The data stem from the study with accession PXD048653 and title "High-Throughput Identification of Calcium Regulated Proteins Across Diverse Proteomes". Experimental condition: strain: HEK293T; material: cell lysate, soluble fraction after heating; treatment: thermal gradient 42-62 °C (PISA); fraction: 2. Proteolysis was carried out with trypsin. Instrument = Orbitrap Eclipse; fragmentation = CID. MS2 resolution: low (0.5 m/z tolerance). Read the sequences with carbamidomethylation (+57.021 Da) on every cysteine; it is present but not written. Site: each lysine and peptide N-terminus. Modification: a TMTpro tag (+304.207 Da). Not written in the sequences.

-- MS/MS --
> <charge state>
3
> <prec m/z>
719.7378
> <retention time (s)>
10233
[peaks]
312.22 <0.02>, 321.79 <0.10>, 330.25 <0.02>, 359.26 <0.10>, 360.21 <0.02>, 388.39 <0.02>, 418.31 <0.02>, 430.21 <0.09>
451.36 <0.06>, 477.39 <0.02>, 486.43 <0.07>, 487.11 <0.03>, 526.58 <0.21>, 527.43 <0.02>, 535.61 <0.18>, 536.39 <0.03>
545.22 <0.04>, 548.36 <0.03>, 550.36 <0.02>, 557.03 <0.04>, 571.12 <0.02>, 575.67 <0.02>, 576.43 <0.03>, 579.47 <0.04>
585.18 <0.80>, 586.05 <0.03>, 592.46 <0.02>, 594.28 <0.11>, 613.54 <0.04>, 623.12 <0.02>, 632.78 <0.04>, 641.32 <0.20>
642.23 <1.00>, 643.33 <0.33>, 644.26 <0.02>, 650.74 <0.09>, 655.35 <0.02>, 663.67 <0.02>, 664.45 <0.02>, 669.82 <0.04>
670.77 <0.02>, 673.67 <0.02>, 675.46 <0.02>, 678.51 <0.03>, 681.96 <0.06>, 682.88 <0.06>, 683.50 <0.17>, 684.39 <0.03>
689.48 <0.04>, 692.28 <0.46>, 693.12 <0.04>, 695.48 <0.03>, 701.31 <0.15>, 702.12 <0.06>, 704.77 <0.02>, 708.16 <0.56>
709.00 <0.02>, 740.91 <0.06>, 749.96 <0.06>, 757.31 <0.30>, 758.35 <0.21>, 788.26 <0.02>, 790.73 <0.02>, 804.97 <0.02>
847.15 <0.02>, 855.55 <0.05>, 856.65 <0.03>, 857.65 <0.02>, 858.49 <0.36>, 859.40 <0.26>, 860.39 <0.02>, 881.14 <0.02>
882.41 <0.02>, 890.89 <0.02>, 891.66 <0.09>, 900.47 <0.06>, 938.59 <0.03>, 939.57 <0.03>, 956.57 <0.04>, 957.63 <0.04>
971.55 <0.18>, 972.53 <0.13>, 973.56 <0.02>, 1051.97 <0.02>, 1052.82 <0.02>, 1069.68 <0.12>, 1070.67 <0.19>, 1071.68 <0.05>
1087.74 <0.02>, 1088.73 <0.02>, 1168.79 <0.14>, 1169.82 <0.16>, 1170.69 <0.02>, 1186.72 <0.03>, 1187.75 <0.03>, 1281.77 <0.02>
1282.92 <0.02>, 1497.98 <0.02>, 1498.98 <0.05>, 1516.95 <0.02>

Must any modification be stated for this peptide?
None.

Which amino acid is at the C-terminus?
Residue: arginine (R).

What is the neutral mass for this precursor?
Computed: 2156.192 Da. Method: (m/z − 1.00728) × 3.

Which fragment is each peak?
b5^2	430.21
y6-18^2	526.58
y6^2	535.61
y8-18^2	641.32
y8^2	650.74
b5	858.49
y12^2	891.66
y5-18	938.59
y5-17	939.57
y5	956.57
y6	1069.68
b7-18	1070.67
b7-18 M+1	1071.68
b7	1088.73

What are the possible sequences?
1. APDNRETLDHKPR: 0.90

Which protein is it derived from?
Dolichyl-diphosphooligosaccharide--protein glycosyltransferase subunit STT3B (STT3B, Q8TCJ2), residues 774 to 786.

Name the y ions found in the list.
y5, y6, y8 and y12.

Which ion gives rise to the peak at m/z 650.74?
mz=650.74; ion=y8^2; description=the last 8 residues (ETLDHKPR), charge 2+

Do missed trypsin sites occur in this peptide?
Yes, 1: after R5.